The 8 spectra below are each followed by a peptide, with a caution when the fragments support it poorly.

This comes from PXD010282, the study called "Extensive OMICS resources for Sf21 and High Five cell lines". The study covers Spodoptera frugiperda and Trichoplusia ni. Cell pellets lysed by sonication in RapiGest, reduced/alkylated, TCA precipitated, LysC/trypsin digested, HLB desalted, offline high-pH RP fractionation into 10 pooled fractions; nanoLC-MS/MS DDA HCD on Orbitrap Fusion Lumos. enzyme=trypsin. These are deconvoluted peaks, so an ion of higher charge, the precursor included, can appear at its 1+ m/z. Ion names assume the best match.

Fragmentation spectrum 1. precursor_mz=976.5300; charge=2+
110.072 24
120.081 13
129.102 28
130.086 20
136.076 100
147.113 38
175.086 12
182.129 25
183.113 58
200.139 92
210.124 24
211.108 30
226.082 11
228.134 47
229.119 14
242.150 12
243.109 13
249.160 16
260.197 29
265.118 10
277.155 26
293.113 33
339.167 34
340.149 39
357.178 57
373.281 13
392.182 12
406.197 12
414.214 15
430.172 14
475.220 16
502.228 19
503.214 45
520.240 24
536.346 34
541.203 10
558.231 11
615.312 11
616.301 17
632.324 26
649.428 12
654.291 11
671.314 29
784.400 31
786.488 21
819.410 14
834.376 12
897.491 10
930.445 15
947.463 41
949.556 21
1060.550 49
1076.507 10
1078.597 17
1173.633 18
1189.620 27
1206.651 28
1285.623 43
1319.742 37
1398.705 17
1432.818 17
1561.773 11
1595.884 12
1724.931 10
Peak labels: 147.11 -> y1 +K | 260.20 -> y2 +L | 373.28 -> y3 +L | 536.35 -> y4 +Y | 649.43 -> y5 +I | 786.49 -> y6 +H | 949.56 -> y7 +Y | 1078.60 -> y8 +E | 1206.65 -> y9 +Q | 1319.74 -> y10 +I | 1432.82 -> y11 +L | 1595.88 -> y12 +Y | 1724.93 -> y13 +E | 228.13 -> b2 +QV | 357.18 -> b3 +E | 520.24 -> b4 +Y | 129.10 -> y1-H2O | 130.09 -> y1-NH3 | 1189.62 -> y9-NH3 | 210.12 -> b2-H2O | 211.11 -> b2-NH3 | 339.17 -> b3-H2O | 340.15 -> b3-NH3 | 502.23 -> b4-H2O | 503.21 -> b4-NH3 | 615.31 -> b5-H2O | 616.30 -> b5-NH3 | 1285.62 -> b10-H2O | 1398.71 -> b11-H2O | 1561.77 -> b12-H2O | 200.14 -> a2 | 229.12 -> internal VE | 242.15 -> internal IQ | 249.16 -> internal YL-CO | 265.12 -> internal EY-CO | 277.16 -> internal YL | 293.11 -> internal EY | 392.18 -> internal VEY | 406.20 -> internal EYL | 414.21 -> internal YHI | 430.17 -> internal EYH | 558.23 -> internal QEYH | 110.07 -> imm. H | 136.08 -> imm. Y
Best match: QVEYLIQEYHIYLLK
Probability correct: 99%
Alternatives: n/a
Theoretical neutral mass: 1951.0455 Da | Share of listed intensity explained: 73% | Backbone bonds with an ion: 13 of 14 | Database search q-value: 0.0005

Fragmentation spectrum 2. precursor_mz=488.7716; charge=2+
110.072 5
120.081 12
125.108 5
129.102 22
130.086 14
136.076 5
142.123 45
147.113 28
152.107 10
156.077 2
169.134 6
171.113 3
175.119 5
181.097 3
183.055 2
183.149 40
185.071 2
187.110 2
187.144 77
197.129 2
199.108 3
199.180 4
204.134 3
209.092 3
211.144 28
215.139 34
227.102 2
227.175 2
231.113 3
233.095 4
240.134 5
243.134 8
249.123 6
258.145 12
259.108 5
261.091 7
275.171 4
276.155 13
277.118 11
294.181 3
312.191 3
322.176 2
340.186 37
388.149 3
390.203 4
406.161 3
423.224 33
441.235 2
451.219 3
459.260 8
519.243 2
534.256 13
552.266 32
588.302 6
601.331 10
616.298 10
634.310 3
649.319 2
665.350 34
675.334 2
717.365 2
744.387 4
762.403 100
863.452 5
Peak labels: 147.11 -> y1 +K | 276.16 -> y2 +E | 423.22 -> y3 +F | 552.27 -> y4 +E | 665.35 -> y5 +L | 762.40 -> y6 +P | 863.45 -> y7 +T | 215.14 -> b2 +IT | 312.19 -> b3 +P | 129.10 -> y1-H2O | 130.09 -> y1-NH3 | 258.15 -> y2-H2O | 534.26 -> y4-H2O | 744.39 -> y6-H2O | 197.13 -> b2-H2O | 294.18 -> b3-H2O | 187.14 -> a2 | 171.11 -> internal TP-CO | 181.10 -> internal TP-H2O | 183.15 -> internal PL-CO | 199.11 -> internal TP | 211.14 -> internal PL | 243.13 -> internal LE | 249.12 -> internal EF-CO | 259.11 -> internal EF-H2O | 277.12 -> internal EF | 322.18 -> internal PLE-H2O | 340.19 -> internal PLE | 388.15 -> internal EFE-H2O | 390.20 -> internal LEF | 406.16 -> internal EFE | 441.24 -> internal TPLE | 519.24 -> internal LEFE | 616.30 -> internal PLEFE | 120.08 -> imm. F
Best match: ITPLEFEK
Probability correct: 99%
Alternatives: n/a
Theoretical neutral mass: 975.5277 Da | Share of listed intensity explained: 79% | Backbone bonds with an ion: 7 of 7 | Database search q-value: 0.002

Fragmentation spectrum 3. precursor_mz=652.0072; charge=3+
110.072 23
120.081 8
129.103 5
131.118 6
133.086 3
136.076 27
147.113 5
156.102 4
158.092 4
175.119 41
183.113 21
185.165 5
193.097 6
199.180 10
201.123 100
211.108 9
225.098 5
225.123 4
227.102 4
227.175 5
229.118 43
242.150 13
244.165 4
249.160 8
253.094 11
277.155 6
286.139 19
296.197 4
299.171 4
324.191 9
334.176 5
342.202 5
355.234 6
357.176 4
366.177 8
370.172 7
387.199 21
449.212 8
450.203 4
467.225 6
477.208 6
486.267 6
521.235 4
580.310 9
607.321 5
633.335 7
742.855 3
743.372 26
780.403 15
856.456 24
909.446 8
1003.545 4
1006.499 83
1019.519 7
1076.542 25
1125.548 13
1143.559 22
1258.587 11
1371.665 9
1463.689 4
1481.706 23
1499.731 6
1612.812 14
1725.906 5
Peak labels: 175.12 -> y1 +R | 387.20 -> y3 +PD | 486.27 -> y4 +V | 633.34 -> y5 +F | 780.40 -> y6 +F | 909.45 -> y7 +E | 1006.50 -> y8 +P | 1143.56 -> y9 +H | 1258.59 -> y10 +D | 1371.67 -> y11 +L | 1499.73 -> y12 +Q | 1612.81 -> y13 +L | 1725.91 -> y14 +I | 229.12 -> b2 +EV | 342.20 -> b3 +I | 158.09 -> y1-NH3 | 370.17 -> y3-NH3 | 1125.55 -> y9-H2O | 1481.71 -> y12-H2O | 211.11 -> b2-H2O | 324.19 -> b3-H2O | 201.12 -> a2 | 199.18 -> internal IL-CO | 225.10 -> internal DH-CO | 227.10 -> internal PE | 227.18 -> internal IL | 242.15 -> internal LQ | 253.09 -> internal DH | 355.23 -> internal ILQ | 357.18 -> internal QLD | 366.18 -> internal LDH | 521.24 -> internal PEFF | 110.07 -> imm. H | 120.08 -> imm. F
Best match: EVILQLDHPEFFVPDR
Probability correct: 99%
Alternatives: n/a
Theoretical neutral mass: 1952.9996 Da | Share of listed intensity explained: 68% | Backbone bonds with an ion: 13 of 15 | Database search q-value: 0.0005

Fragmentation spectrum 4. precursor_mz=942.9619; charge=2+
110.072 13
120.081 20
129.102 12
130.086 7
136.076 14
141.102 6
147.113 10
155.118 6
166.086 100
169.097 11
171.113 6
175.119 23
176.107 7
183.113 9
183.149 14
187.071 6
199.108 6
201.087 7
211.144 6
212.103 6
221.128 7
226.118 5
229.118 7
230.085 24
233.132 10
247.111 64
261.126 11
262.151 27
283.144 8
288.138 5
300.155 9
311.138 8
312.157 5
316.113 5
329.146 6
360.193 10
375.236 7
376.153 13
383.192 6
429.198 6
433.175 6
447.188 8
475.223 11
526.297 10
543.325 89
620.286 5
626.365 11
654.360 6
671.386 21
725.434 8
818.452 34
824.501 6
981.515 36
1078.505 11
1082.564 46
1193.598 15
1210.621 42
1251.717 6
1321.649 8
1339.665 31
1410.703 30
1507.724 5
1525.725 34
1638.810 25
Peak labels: 175.12 -> y1 +R | 262.15 -> y2 +S | 375.24 -> y3 +I | 543.33 -> y5 +PA | 671.39 -> y6 +Q | 818.45 -> y7 +F | 981.52 -> y8 +Y | 1082.56 -> y9 +T | 1210.62 -> y10 +Q | 1339.67 -> y11 +E | 1410.70 -> y12 +A | 1525.73 -> y13 +D | 1638.81 -> y14 +I | 247.11 -> b2 +VM(ox) | 360.19 -> b3 +I | 475.22 -> b4 +D | 526.30 -> y5-NH3 | 654.36 -> y6-NH3 | 1193.60 -> y10-NH3 | 1321.65 -> y11-H2O | 1507.72 -> y13-H2O | 183.11 -> b2-CH4SO | 141.10 -> internal PA-CO | 169.10 -> internal PA | 187.07 -> internal DA | 201.09 -> internal AE | 226.12 -> internal QP | 229.12 -> internal ID | 233.13 -> internal M(ox)I-CO | 261.13 -> internal M(ox)I | 283.14 -> internal YF-CO | 300.16 -> internal IDA | 311.14 -> internal YF | 316.11 -> internal DAE | 329.15 -> internal AEQ | 376.15 -> internal M(ox)ID | 429.20 -> internal IDAE | 447.19 -> internal M(ox)IDA | 120.08 -> imm. F | 136.08 -> imm. Y
Best match: VM(ox)IDAEQTYFQPAISR
Probability correct: 99%
Alternatives: n/a
Theoretical neutral mass: 1883.9087 Da | Share of listed intensity explained: 72% | Backbone bonds with an ion: 13 of 15 | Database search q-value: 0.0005

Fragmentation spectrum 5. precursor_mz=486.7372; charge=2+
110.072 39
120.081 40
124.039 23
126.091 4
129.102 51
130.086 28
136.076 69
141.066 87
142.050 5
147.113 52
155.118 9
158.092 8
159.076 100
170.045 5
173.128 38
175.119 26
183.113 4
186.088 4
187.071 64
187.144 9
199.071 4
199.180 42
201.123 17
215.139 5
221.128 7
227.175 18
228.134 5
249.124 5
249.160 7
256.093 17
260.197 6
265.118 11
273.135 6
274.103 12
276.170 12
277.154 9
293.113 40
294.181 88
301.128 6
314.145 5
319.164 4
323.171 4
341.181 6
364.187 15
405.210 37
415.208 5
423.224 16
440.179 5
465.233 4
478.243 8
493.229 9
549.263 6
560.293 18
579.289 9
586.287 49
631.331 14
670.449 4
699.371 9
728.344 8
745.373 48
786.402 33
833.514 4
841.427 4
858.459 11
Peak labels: 147.11 -> y1 +K | 294.18 -> y2 +F | 423.22 -> y3 +E | 586.29 -> y4 +Y | 699.37 -> y5 +L | 786.40 -> y6 +S | 187.07 -> b2 +GE | 274.10 -> b3 +S | 129.10 -> y1-H2O | 130.09 -> y1-NH3 | 276.17 -> y2-H2O | 277.15 -> y2-NH3 | 405.21 -> y3-H2O | 341.18 -> y5-H2O^2 | 256.09 -> b3-H2O | 159.08 -> a2 | 173.13 -> internal SL-CO | 183.11 -> internal SL-H2O | 201.12 -> internal SL | 265.12 -> internal YE-CO | 293.11 -> internal YE | 364.19 -> internal SLY | 440.18 -> internal YEF | 493.23 -> internal ESLY | 120.08 -> imm. F | 136.08 -> imm. Y
Best match: GESLYEFK
Probability correct: 99%
Alternatives: n/a
Theoretical neutral mass: 971.4600 Da | Share of listed intensity explained: 63% | Backbone bonds with an ion: 6 of 7 | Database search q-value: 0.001

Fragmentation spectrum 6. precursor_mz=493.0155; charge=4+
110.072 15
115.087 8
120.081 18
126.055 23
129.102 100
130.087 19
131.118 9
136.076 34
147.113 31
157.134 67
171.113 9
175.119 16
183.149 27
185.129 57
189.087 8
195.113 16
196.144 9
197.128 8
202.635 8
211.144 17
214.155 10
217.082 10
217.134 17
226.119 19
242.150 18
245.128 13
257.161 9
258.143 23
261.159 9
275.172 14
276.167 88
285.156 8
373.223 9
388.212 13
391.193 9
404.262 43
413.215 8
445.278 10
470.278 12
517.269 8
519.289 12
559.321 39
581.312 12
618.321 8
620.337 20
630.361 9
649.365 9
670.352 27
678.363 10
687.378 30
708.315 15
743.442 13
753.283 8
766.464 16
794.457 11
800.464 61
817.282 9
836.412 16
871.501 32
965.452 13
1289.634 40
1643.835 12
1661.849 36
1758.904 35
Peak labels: none made
Best match: unidentified

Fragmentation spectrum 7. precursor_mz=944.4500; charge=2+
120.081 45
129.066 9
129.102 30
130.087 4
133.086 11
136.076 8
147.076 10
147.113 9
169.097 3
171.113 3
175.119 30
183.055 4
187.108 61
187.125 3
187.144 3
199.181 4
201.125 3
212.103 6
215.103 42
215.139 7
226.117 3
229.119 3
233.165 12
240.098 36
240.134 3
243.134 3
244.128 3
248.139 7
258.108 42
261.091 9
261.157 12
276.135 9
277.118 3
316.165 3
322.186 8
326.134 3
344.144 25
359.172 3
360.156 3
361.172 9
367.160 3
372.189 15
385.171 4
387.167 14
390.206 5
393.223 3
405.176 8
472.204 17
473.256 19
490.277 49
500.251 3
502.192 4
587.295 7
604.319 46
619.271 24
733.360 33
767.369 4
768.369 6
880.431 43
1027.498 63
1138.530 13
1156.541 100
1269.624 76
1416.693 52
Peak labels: 175.12 -> y1 +R | 322.19 -> y2 +F | 393.22 -> y3 +A | 490.28 -> y4 +P | 604.32 -> y5 +N | 733.36 -> y6 +E | 880.43 -> y7 +F | 1027.50 -> y8 +F | 1156.54 -> y9 +E | 1269.62 -> y10 +I | 1416.69 -> y11 +F | 215.10 -> b2 +DV | 344.14 -> b3 +E | 472.20 -> b4 +Q | 619.27 -> b5 +F | 587.30 -> y5-NH3 | 326.13 -> b3-H2O | 187.11 -> a2 | 169.10 -> internal PA | 201.13 -> internal VE-CO | 212.10 -> internal NP | 215.14 -> internal IE-CO | 229.12 -> internal VE | 233.17 -> internal FI-CO | 240.10 -> internal EQ-H2O | 243.13 -> internal IE | 248.14 -> internal QF-CO | 258.11 -> internal EQ | 261.16 -> internal FI | 276.14 -> internal QF | 277.12 -> internal EF | 316.17 -> internal PAF | 387.17 -> internal EQF-H2O | 405.18 -> internal EQF | 120.08 -> imm. F
Best match: DVEQFIEFFENPAFR
Probability correct: 99%
Alternatives: n/a
Theoretical neutral mass: 1886.8839 Da | Share of listed intensity explained: 81% | Backbone bonds with an ion: 13 of 14 | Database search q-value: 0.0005

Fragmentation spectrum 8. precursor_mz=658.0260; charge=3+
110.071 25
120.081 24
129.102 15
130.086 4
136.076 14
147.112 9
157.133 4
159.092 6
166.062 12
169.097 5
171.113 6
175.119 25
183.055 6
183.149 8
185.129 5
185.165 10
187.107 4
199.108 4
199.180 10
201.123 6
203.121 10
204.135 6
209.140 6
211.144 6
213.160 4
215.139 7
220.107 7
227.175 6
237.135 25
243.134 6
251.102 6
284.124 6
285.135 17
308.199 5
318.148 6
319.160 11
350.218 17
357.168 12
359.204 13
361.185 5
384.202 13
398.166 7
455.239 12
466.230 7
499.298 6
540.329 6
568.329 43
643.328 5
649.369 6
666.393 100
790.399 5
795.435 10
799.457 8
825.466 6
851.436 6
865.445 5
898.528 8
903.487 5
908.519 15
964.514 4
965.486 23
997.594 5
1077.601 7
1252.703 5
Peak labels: 175.12 -> y1 +R | 359.20 -> y3 +PS | 666.39 -> y6 +PPL | 795.44 -> y7 +E | 908.52 -> y8 +L | 285.14 -> b2 +FH | 384.20 -> b3 +V | 455.24 -> b4 +A | 568.33 -> b5 +L | 851.44 -> b8 +PAD | 965.49 -> b9 +N | 649.37 -> y6-NH3 | 540.33 -> a5 | 157.13 -> internal AL-CO | 169.10 -> internal PA | 171.11 -> internal VA | 183.15 -> internal LP-CO | 185.13 -> internal AL | 185.17 -> internal VL-CO | 209.14 -> internal HV-CO | 211.14 -> internal LP | 213.16 -> internal VL | 215.14 -> internal LE-CO | 237.14 -> internal HV | 243.13 -> internal LE | 284.12 -> internal PAD | 308.20 -> internal PPL | 398.17 -> internal PADN | 110.07 -> imm. H | 120.08 -> imm. F
Best match: FHVALPADNVLEPPLPSR
Probability correct: 99%
Alternatives: n/a
Theoretical neutral mass: 1971.0578 Da | Share of listed intensity explained: 64% | Backbone bonds with an ion: 11 of 17 | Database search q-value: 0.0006